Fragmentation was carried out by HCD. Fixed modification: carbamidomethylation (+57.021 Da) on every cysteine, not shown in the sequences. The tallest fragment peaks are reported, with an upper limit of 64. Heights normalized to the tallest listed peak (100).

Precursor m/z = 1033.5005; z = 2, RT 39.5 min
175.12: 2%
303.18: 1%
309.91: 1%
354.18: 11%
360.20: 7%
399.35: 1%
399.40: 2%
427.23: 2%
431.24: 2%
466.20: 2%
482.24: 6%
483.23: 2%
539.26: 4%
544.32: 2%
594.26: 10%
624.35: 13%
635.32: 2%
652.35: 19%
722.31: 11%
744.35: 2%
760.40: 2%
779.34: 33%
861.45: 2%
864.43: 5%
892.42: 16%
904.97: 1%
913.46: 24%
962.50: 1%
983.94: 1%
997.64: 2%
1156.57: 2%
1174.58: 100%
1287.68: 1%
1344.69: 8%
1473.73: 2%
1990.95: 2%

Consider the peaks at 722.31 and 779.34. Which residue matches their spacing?
Measured gap 57.03 versus residue mass 57.02: a match to glycine (G).

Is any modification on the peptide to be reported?
Yes, as follows: cyclisation to pyroglutamate on the N-terminus.

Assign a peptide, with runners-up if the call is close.
(-17.03)-QEPGAQQGIPDTTSELAGQR 0.99

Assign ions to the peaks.
175.12: y1, 303.18: y2, 354.18: internal PGAQ, 360.20: y3, 427.23: internal QQGI, 431.24: y4, 466.20: b5, 482.24: internal PGAQQ, 539.26: y10^2, 544.32: y5, 594.26: b6, 635.32: y12-H2O^2, 722.31: b7, 760.40: y7, 779.34: b8, 861.45: y8, 864.43: a9, 892.42: b9, 913.46: y18^2, 962.50: y9, 1156.57: y11-H2O, 1174.58: y11, 1287.68: y12, 1344.69: y13